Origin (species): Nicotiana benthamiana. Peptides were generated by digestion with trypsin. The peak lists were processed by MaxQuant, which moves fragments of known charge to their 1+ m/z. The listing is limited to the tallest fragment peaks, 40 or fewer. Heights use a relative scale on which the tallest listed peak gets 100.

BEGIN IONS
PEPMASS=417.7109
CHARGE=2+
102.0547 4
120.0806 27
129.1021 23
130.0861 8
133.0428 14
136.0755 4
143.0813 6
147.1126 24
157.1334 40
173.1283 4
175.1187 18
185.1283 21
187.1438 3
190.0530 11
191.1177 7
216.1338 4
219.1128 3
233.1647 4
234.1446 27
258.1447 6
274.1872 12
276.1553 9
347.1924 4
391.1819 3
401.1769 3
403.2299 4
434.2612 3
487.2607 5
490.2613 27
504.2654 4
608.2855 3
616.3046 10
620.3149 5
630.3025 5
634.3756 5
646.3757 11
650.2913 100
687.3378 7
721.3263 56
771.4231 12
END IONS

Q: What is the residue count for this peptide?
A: 7 residues long.

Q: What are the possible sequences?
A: LAC(cam)SEVR (confident)

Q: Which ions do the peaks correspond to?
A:
  102.0547 imm E
  133.0428 imm C(cam)
  157.1334 a(2)
  175.1187 y(1)
  185.1283 b(2)
  274.1872 y(2)
  403.2299 y(3)
  490.2613 y(4)
  650.2913 y(5)
  721.3263 y(6)